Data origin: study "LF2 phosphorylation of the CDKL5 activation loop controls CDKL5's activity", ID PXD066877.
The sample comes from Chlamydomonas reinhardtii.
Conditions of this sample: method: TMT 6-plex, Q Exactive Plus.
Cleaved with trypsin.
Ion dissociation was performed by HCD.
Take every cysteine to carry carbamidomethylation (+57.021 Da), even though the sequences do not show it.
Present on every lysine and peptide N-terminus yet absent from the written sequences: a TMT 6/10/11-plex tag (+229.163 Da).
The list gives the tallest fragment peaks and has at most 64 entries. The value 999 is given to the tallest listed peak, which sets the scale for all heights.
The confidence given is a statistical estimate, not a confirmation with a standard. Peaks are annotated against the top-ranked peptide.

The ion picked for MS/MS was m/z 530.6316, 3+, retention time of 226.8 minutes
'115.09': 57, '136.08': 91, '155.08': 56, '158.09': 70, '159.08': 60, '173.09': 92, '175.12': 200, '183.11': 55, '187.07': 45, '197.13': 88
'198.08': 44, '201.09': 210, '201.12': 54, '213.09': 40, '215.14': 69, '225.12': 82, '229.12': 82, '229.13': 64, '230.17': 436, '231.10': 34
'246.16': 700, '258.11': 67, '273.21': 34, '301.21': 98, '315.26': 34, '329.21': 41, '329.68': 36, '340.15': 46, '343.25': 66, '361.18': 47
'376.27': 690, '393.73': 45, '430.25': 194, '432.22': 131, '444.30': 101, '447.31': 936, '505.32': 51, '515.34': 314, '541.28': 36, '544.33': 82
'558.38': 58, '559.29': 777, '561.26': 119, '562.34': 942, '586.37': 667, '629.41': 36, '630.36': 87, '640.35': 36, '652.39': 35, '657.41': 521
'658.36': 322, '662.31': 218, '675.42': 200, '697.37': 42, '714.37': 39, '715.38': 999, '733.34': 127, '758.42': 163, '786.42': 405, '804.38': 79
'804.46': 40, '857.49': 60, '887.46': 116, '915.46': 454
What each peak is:
b5 715.38
y3 562.34
y2 447.31
b3 559.29
y1 376.27
y4-H2O 657.41
b7 915.46
intact tag 230.17
b6 786.42
b4 658.36
internal AE 201.09
y4 675.42
b2 430.25
a6 758.42
a7 887.46
b1 301.21
internal AE-CO 173.09
a4 630.36
internal EV 229.12
y3-H2O 544.33
internal GAE 258.11
internal DA-CO 159.08
y6-H2O 857.49
internal EV-CO 201.12
internal DA 187.07
y5-H2O++ 393.73
b5-H2O 697.37
y4-H2O++ 329.21
y5 804.46
b3-H2O 541.28
b4-H2O 640.35
a1 273.21
Sequence: AEEVGAELDAK - 99%
Modifications: only the fixed ones
Elemental formula: C63[13C]8H118N14[15N]2O24
Precursor mass error: +1.0 ppm
Bonds covered: 10 of 10
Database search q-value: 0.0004
From protein: Uncharacterized protein (CHLRE_16g688050v5, A0A2K3CUK8)
Protein's organism: Chlamydomonas reinhardtii
Stretches of unproven order: none
Further peaks fit a co-eluting peptide: LTAAAEAATEADAR, 3+, precursor 530.62. Ions: y1 175.12, y2 246.16, y3 361.18, y4 432.22, b2 444.30, b3 515.34, y5 561.26, b4 586.37, y6 662.31, y7 733.34, y8 804.38